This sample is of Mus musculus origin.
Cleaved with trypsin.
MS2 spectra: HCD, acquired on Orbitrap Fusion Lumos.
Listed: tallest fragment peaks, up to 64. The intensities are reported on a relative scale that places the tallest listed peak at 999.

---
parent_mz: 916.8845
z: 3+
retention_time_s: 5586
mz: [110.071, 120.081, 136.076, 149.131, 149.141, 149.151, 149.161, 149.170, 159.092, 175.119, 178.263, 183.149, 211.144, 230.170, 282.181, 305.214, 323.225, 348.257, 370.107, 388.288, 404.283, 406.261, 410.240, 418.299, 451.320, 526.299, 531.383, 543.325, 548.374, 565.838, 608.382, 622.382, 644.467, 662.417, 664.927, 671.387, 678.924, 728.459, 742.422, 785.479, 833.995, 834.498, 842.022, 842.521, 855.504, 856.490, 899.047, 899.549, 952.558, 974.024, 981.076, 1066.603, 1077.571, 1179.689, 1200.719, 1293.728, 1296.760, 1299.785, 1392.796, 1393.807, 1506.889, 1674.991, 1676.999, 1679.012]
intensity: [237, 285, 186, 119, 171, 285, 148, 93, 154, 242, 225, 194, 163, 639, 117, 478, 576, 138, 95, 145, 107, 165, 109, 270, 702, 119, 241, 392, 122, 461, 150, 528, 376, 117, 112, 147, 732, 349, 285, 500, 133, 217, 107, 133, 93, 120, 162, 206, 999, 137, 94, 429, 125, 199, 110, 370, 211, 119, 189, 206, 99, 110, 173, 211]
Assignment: [TMTpro]-TYK[TMTpro]ELLVNLNPIAQPLASR
Match confidence: firm
Competing matches: n/a
Modified residues: a TMTpro tag on the N-terminus and a TMTpro tag on K3
Calculated mass: 2747.6195 Da
Share of listed intensity explained: 53%
Backbone bonds with an ion: 13 of 18
From protein: H/ACA ribonucleoprotein complex subunit 2 (Nhp2, Q9CRB2)
Position in protein: 23-41
Taxon: Mus musculus
Precursor neutral mass: 2747.632 Da
Residues the ladder does not order: Y2-E4, P15-S18
Fragment ions:
ion	m/z
Y immonium	136.076
y1	175.119
int(PI-CO)	183.149
int(PI)	211.144
int(PIA)	282.181
cleaved tag	305.214
b1	406.261
int(PIAQ)	410.240
y5-NH3	526.299
y5	543.325
b4++	565.838
b5++	622.382
y6	671.387
b6++	678.924
b7++	728.459
y7	742.422
b8++	785.479
b9++	842.022
b9++ iso1	842.521
y8	855.504
b10++	899.047
b10++ iso1	899.549
y9	952.558
y10	1066.603
y11	1179.689
y12	1293.728
y13	1392.796
y13 iso1	1393.807